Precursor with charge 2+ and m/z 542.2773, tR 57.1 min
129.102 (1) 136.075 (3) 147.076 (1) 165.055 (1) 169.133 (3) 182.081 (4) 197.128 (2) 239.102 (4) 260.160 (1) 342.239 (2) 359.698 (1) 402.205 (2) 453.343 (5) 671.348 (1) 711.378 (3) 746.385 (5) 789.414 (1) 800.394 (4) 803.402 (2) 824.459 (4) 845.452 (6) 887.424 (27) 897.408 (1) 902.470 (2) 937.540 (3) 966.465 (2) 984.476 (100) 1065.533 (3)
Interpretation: VPSERYLGY (confidence 99%)
Modifications: none | Precursor mass error: +0.4 ppm | Intensity explained: 83% | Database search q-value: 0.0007 | From protein: Alpha-S1-casein (CSN1S1, P02662) | Residues: 101-109 | Species: Bos taurus | Neutral mass: 1082.540 Da | Residues whose order the peaks leave open: R5-L7
Fragment assignments:
129.102 (1)(unknown) 136.075 (3)(Y immonium) 147.076 (1)(unknown) 165.055 (1)(unknown) 169.133 (3)(a2) 182.081 (4)(y1) 197.128 (2)(b2) 239.102 (4)(y2) 260.160 (1)(unknown) 342.239 (2)(unknown) 359.698 (1)(unknown) 402.205 (2)(unknown) 453.343 (5)(unknown) 671.348 (1)(y5) 711.378 (3)(unknown) 746.385 (5)(int(PSERYL)) 789.414 (1)(unknown) 800.394 (4)(y6) 803.402 (2)(unknown) 824.459 (4)(unknown) 845.452 (6)(b7) 887.424 (27)(y7) 897.408 (1)(unknown) 902.470 (2)(b8) 937.540 (3)(unknown) 966.465 (2)(y8-H2O) 984.476 (100)(y8) 1065.533 (3)(unknown)

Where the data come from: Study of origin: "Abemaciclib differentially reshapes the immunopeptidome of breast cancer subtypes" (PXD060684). Taxon: Homo sapiens. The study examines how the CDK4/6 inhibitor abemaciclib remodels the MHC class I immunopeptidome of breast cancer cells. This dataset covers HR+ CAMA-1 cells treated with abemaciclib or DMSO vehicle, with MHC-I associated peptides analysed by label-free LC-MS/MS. There was no protease digestion in this experiment. The data come from LTQ FT.